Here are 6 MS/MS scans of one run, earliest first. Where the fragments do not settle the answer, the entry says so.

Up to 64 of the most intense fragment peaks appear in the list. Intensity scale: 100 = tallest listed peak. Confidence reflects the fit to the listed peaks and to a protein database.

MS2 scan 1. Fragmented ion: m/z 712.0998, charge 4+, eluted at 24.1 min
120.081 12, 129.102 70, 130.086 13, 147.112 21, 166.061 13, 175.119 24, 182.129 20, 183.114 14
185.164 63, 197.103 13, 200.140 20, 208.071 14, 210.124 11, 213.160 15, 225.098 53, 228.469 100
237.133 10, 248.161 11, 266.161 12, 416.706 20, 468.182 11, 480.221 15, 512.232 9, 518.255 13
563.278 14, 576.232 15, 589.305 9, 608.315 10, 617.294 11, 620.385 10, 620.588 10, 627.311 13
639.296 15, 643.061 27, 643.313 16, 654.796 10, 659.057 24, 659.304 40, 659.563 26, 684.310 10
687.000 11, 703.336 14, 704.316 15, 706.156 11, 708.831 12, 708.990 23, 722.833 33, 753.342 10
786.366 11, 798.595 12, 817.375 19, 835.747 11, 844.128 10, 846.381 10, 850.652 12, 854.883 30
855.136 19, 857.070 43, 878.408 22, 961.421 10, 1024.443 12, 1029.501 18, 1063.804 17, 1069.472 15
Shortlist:
* VLPGM(+15.99)HHPIQM(+15.99)KPADSEKNNAVEDR (high, 90%)
Modified residues: oxidation on M5 and oxidation on M11 | Mass error: +1.9 ppm | Protein match: CUGBP Elav-like family member 1 (CELF1, Q92879) | Location: 84-108 | Observed mass: 2844.370 Da
Identified fragments:
120.081 12 ?, 129.102 70 ?, 130.086 13 ?, 147.112 21 ?, 166.061 13 ?, 175.119 24 y1+, 182.129 20 ?, 183.114 14 ?
185.164 63 a2+, 197.103 13 ?, 200.140 20 ?, 208.071 14 ?, 210.124 11 ?, 213.160 15 b2+, 225.098 53 ?, 228.469 100 ?
237.133 10 ?, 248.161 11 ?, 266.161 12 ?, 416.706 20 ?, 468.182 11 ?, 480.221 15 ?, 512.232 9 ?, 518.255 13 y4+
563.278 14 ?, 576.232 15 ?, 589.305 9 ?, 608.315 10 ?, 617.294 11 ?, 620.385 10 ?, 620.588 10 ?, 627.311 13 ?
639.296 15 ?, 643.061 27 ?, 643.313 16 ?, 654.796 10 ?, 659.057 24 y23++++, 659.304 40 y23++++ iso1, 659.563 26 ?, 684.310 10 ?
687.000 11 ?, 703.336 14 y6+, 704.316 15 ?, 706.156 11 ?, 708.831 12 ?, 708.990 23 ?, 722.833 33 y13++, 753.342 10 ?
786.366 11 ?, 798.595 12 ?, 817.375 19 y7+, 835.747 11 ?, 844.128 10 ?, 846.381 10 ?, 850.652 12 ?, 854.883 30 ?
855.136 19 ?, 857.070 43 ?, 878.408 22 y23+++, 961.421 10 ?, 1024.443 12 ?, 1029.501 18 y18++, 1063.804 17 ?, 1069.472 15 ?

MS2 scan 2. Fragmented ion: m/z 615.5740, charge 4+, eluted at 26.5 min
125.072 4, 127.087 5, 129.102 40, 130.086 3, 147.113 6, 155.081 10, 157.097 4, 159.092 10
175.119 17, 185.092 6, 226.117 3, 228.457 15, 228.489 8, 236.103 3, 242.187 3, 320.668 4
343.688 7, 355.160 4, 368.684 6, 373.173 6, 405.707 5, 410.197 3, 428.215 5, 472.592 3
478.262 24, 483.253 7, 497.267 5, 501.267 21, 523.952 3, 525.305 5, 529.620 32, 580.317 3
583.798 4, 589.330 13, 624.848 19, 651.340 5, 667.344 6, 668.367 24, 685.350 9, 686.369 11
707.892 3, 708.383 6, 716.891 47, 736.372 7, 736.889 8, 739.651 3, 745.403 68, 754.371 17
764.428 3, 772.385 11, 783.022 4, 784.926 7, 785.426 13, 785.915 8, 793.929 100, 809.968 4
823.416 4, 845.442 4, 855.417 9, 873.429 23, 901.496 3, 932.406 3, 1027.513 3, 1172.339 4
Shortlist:
* KPSSTPSSTPGPSAQIIHPSNGRR (very high, 99%)
Modified residues: none | Mass error: -0.3 ppm | Protein match: Lysine-specific demethylase 4D (KDM4D, Q6B0I6) | Location: 428-451 | Observed mass: 2458.267 Da
Identified fragments:
125.072 4 ?, 127.087 5 int PG-CO, 129.102 40 ?, 130.086 3 y3+++, 147.113 6 ?, 155.081 10 int PG, 157.097 4 b3++, 159.092 10 ?
175.119 17 y1+, 185.092 6 int PS, 226.117 3 ?, 228.457 15 ?, 228.489 8 ?, 236.103 3 ?, 242.187 3 ?, 320.668 4 ?
343.688 7 y6++, 355.160 4 ?, 368.684 6 ?, 373.173 6 int PSST, 405.707 5 ?, 410.197 3 ?, 428.215 5 b9-H2O++, 472.592 3 ?
478.262 24 y13+++, 483.253 7 b5-H2O+, 497.267 5 y14+++, 501.267 21 b5+, 523.952 3 ?, 525.305 5 y9++, 529.620 32 y15+++, 580.317 3 ?
583.798 4 ?, 589.330 13 y10++, 624.848 19 y11++, 651.340 5 ?, 667.344 6 b7-H2O+, 668.367 24 y12++, 685.350 9 b7+, 686.369 11 y6+
707.892 3 y13-H2O++, 708.383 6 y13-NH3++, 716.891 47 y13++, 736.372 7 ?, 736.889 8 y14-NH3++, 739.651 3 ?, 745.403 68 y14++, 754.371 17 b8-H2O+
764.428 3 ?, 772.385 11 b8+, 783.022 4 ?, 784.926 7 y15-H2O++, 785.426 13 ?, 785.915 8 ?, 793.929 100 y15++, 809.968 4 ?
823.416 4 ?, 845.442 4 a9+, 855.417 9 b9-H2O+, 873.429 23 b9+, 901.496 3 ?, 932.406 3 ?, 1027.513 3 b11+, 1172.339 4 ?

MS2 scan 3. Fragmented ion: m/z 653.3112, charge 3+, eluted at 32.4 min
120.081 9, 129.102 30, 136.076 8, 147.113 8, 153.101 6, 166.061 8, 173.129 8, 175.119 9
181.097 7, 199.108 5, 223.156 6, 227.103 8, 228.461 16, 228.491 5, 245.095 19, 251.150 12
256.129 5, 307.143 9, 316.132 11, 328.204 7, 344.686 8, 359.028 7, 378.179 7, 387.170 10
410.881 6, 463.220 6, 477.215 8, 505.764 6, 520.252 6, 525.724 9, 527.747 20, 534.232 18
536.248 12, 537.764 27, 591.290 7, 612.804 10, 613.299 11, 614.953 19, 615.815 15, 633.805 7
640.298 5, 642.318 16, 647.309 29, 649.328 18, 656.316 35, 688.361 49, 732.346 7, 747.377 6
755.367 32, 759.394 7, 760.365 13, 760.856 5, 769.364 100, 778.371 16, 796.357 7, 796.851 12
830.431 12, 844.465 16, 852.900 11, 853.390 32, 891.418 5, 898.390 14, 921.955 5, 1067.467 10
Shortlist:
* TGVHHYSGNNIELGTACGK (high, 90%)
Modified residues: none | Mass error: +0.3 ppm | Protein match: Large ribosomal subunit protein eL30 (RPL30, P62888) | Location: 69-87 | Observed mass: 1956.912 Da
Identified fragments:
120.081 9 ?, 129.102 30 y1-H2O+, 136.076 8 immonium Y, 147.113 8 y1+, 153.101 6 ?, 166.061 8 ?, 173.129 8 ?, 175.119 9 ?
181.097 7 ?, 199.108 5 ?, 223.156 6 ?, 227.103 8 ?, 228.461 16 ?, 228.491 5 ?, 245.095 19 ?, 251.150 12 ?
256.129 5 ?, 307.143 9 y3+, 316.132 11 ?, 328.204 7 ?, 344.686 8 ?, 359.028 7 ?, 378.179 7 y4+, 387.170 10 ?
410.881 6 ?, 463.220 6 ?, 477.215 8 b9++, 505.764 6 ?, 520.252 6 ?, 525.724 9 b10-NH3++, 527.747 20 ?, 534.232 18 b10++
536.248 12 y6+, 537.764 27 ?, 591.290 7 ?, 612.804 10 ?, 613.299 11 ?, 614.953 19 ?, 615.815 15 ?, 633.805 7 ?
640.298 5 ?, 642.318 16 ?, 647.309 29 precursor-H2O+++, 649.328 18 y7+, 656.316 35 ?, 688.361 49 ?, 732.346 7 ?, 747.377 6 ?
755.367 32 ?, 759.394 7 ?, 760.365 13 y8-H2O+, 760.856 5 ?, 769.364 100 ?, 778.371 16 y8+, 796.357 7 ?, 796.851 12 ?
830.431 12 ?, 844.465 16 ?, 852.900 11 ?, 853.390 32 ?, 891.418 5 y17-H2O++, 898.390 14 ?, 921.955 5 ?, 1067.467 10 b10+

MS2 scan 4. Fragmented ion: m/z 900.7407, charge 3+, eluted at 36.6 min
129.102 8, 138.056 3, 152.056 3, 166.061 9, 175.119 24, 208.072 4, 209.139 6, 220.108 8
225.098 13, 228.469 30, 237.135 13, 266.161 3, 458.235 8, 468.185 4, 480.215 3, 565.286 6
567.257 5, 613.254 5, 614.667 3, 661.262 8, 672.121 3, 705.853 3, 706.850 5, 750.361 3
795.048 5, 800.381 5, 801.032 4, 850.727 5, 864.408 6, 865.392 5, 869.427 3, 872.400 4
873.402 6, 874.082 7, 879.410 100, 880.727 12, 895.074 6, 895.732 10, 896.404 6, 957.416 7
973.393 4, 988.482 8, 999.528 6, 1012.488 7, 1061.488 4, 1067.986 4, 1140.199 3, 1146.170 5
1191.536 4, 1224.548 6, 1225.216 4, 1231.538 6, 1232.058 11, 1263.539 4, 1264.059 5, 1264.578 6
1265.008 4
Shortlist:
* (+42.01)-MESRDPAQPM(+15.99)SPGEATQSGARPADR (low, 50%)
* (+42.01)-M(+15.99)ESRDPAQPMSPGEATQSGARPADR (very low, 35%)
Too few site-determining ions to place the modification firmly.
Protein match: Myb-binding protein 1A (MYBBP1A, Q9BQG0) | Location: 1-25 | Observed mass: 2699.200 Da
Identified fragments for the leading candidate:
129.102 8 ?, 138.056 3 ?, 152.056 3 ?, 166.061 9 ?, 175.119 24 y1+, 208.072 4 ?, 209.139 6 ?, 220.108 8 ?
225.098 13 ?, 228.469 30 ?, 237.135 13 ?, 266.161 3 ?, 458.235 8 y4+, 468.185 4 ?, 480.215 3 ?, 565.286 6 y11++
567.257 5 ?, 613.254 5 ?, 614.667 3 ?, 661.262 8 b5+, 672.121 3 ?, 705.853 3 ?, 706.850 5 y14++, 750.361 3 y15++
795.048 5 ?, 800.381 5 ?, 801.032 4 ?, 850.727 5 ?, 864.408 6 ?, 865.392 5 ?, 869.427 3 ?, 872.400 4 y17++
873.402 6 ?, 874.082 7 ?, 879.410 100 precursor-CH4SO+++, 880.727 12 ?, 895.074 6 precursor-NH3+++, 895.732 10 ?, 896.404 6 ?, 957.416 7 b8+
973.393 4 ?, 988.482 8 ?, 999.528 6 ?, 1012.488 7 ?, 1061.488 4 ?, 1067.986 4 ?, 1140.199 3 ?, 1146.170 5 ?
1191.536 4 ?, 1224.548 6 ?, 1225.216 4 ?, 1231.538 6 ?, 1232.058 11 ?, 1263.539 4 b24++, 1264.059 5 y24++, 1264.578 6 ?
1265.008 4 ?

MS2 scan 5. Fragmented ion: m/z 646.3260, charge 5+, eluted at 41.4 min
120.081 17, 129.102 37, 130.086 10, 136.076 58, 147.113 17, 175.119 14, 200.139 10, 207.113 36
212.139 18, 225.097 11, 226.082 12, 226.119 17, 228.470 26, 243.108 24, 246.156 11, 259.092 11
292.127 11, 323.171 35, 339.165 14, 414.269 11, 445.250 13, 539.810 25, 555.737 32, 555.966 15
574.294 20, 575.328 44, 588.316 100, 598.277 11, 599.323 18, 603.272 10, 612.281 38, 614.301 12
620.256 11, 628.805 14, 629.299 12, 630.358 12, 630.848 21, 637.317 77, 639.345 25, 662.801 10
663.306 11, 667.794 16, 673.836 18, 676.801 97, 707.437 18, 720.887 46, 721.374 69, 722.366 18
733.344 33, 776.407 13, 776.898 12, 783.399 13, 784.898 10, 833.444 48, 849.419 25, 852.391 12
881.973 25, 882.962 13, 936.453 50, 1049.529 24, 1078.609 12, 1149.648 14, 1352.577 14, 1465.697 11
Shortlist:
* HQKEAEEEELEIPPQYQAGGSGIHRPVAK (high, 90%)
Modified residues: none | Mass error: -2.2 ppm | Protein match: RRP12-like protein (RRP12, Q5JTH9) | Location: 1197-1225 | Observed mass: 3226.594 Da
Identified fragments:
120.081 17 ?, 129.102 37 y1-H2O+, 130.086 10 y1-NH3+, 136.076 58 immonium Y, 147.113 17 y1+, 175.119 14 ?, 200.139 10 y2-H2O+, 207.113 36 ?
212.139 18 ?, 225.097 11 ?, 226.082 12 ?, 226.119 17 int PQ, 228.470 26 ?, 243.108 24 ?, 246.156 11 ?, 259.092 11 int EE
292.127 11 int QY, 323.171 35 int PPQ, 339.165 14 ?, 414.269 11 y4+, 445.250 13 ?, 539.810 25 y11++, 555.737 32 b9++, 555.966 15 y16+++
574.294 20 ?, 575.328 44 y12++, 588.316 100 y17+++, 598.277 11 ?, 599.323 18 ?, 603.272 10 b10-H2O++, 612.281 38 b10++, 614.301 12 ?
620.256 11 ?, 628.805 14 ?, 629.299 12 ?, 630.358 12 y13-H2O++, 630.848 21 y13-NH3++, 637.317 77 ?, 639.345 25 ?, 662.801 10 ?
663.306 11 ?, 667.794 16 b11-H2O++, 673.836 18 ?, 676.801 97 b11++, 707.437 18 y6+, 720.887 46 y14++, 721.374 69 ?, 722.366 18 ?
733.344 33 b12++, 776.407 13 y15-NH3++, 776.898 12 ?, 783.399 13 ?, 784.898 10 ?, 833.444 48 y16++, 849.419 25 ?, 852.391 12 b7+
881.973 25 y17++, 882.962 13 ?, 936.453 50 ?, 1049.529 24 ?, 1078.609 12 y11+, 1149.648 14 y12+, 1352.577 14 b11+, 1465.697 11 b12+

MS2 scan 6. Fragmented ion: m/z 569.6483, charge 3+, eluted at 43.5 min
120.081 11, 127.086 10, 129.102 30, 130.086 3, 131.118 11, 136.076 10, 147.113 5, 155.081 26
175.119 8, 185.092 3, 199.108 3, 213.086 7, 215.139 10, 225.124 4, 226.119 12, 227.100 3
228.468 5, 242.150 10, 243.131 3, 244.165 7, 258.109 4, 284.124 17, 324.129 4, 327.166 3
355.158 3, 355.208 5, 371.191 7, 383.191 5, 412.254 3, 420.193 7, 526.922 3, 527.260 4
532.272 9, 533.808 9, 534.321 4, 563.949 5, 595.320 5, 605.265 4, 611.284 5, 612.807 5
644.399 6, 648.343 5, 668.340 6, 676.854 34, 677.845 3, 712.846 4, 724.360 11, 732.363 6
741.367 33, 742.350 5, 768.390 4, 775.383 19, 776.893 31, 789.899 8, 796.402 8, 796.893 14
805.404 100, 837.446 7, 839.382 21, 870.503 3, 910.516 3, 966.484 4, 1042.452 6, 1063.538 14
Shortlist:
* KLSTTLPEIEYREK (high, 90%)
Modified residues: none | Mass error: -1.2 ppm | Protein match: Macoilin (MACO1, Q8N5G2) | Location: 242-255 | Observed mass: 1705.923 Da
Identified fragments:
120.081 11 ?, 127.086 10 ?, 129.102 30 y1-H2O+, 130.086 3 y1-NH3+, 131.118 11 ?, 136.076 10 immonium Y, 147.113 5 y1+, 155.081 26 ?
175.119 8 ?, 185.092 3 ?, 199.108 3 ?, 213.086 7 ?, 215.139 10 ?, 225.124 4 ?, 226.119 12 ?, 227.100 3 ?
228.468 5 ?, 242.150 10 ?, 243.131 3 ?, 244.165 7 ?, 258.109 4 ?, 284.124 17 ?, 324.129 4 ?, 327.166 3 ?
355.158 3 ?, 355.208 5 ?, 371.191 7 ?, 383.191 5 ?, 412.254 3 b4-H2O+, 420.193 7 ?, 526.922 3 ?, 527.260 4 ?
532.272 9 y8++, 533.808 9 ?, 534.321 4 ?, 563.949 5 ?, 595.320 5 y4+, 605.265 4 ?, 611.284 5 ?, 612.807 5 ?
644.399 6 b6+, 648.343 5 ?, 668.340 6 ?, 676.854 34 ?, 677.845 3 ?, 712.846 4 ?, 724.360 11 y5+, 732.363 6 ?
741.367 33 ?, 742.350 5 ?, 768.390 4 ?, 775.383 19 ?, 776.893 31 ?, 789.899 8 ?, 796.402 8 ?, 796.893 14 ?
805.404 100 ?, 837.446 7 y6+, 839.382 21 ?, 870.503 3 b8+, 910.516 3 ?, 966.484 4 y7+, 1042.452 6 ?, 1063.538 14 y8+

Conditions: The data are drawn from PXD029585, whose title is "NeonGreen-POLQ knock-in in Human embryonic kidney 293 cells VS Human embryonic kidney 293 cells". Species: Homo sapiens. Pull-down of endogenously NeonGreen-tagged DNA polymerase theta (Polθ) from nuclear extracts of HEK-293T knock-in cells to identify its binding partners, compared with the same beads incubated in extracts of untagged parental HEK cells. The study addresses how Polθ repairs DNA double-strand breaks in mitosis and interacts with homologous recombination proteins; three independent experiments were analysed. Recorded for this sample: strain: HEK-293T; material: nuclear extract; extract: mNeonGreen-Trap immunoprecipitation. The protein sample was treated with trypsin for digestion. Instrument: Orbitrap Exploris 480, HCD.